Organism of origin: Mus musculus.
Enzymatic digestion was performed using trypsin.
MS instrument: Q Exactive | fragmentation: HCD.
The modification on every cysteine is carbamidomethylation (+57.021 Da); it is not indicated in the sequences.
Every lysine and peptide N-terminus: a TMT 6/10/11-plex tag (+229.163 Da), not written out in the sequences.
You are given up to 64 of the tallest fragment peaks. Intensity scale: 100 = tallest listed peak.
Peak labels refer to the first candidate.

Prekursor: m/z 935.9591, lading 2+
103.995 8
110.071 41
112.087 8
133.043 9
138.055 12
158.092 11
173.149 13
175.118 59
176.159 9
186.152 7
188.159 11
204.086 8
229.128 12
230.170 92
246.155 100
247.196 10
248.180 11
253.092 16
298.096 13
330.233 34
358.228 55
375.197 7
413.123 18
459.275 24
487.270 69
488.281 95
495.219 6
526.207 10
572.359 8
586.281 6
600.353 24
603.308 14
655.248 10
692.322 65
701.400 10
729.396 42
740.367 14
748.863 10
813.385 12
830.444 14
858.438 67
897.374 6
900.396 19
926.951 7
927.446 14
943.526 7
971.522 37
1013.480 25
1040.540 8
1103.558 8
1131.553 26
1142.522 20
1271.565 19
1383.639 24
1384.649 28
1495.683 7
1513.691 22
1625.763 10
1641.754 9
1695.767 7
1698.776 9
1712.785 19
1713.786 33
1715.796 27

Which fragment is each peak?
175.12 is y1, 246.16 is y2, 375.20 is y3, 488.28 is y4, 603.31 is y5, 740.37 is y6, 900.40 is y7, 1013.48 is y8, 1142.52 is y9, 1271.57 is y10, 1384.65 is y11, 1513.69 is y12, 358.23 is b1, 487.27 is b2, 600.35 is b3, 729.40 is b4, 858.44 is b5, 971.52 is b6, 1131.55 is b7, 1383.64 is b9, 692.32 is b9++, 748.86 is b10++, 1625.76 is b11, 813.39 is b11++, 158.09 is y1-NH3, 229.13 is y2-NH3, 586.28 is y5-NH3, 1495.68 is y12-H2O, 330.23 is a1, 459.28 is a2, 572.36 is a3, 701.40 is a4, 830.44 is a5, 943.53 is a6, 1103.56 is a7, 926.95 is precursor-H2O++, 927.45 is precursor-NH3++, 253.09 is int. HD, 298.10 is int. CH, 413.12 is int. CHD, 495.22 is int. HDLE, 526.21 is int. ICHD, 110.07 is immonium H, 112.09 is immonium R-NH3, 133.04 is immonium C(cam), 230.17 is tag ion

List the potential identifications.
QELEEICHDLEAR
Assignment confidence: 0.99

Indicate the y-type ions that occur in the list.
y1, y2, y3, y4, y5, y6, y7, y8, y9, y10, y11 and y12.

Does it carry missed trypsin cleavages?
Missed cleavages: none.

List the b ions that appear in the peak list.
b1, b2, b3, b4, b5, b6, b7, b9, b10 and b11.

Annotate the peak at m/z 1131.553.
The peak at m/z 1131.553 is assigned to b7, which represents the first 7 residues (QELEEIC), charge 1+.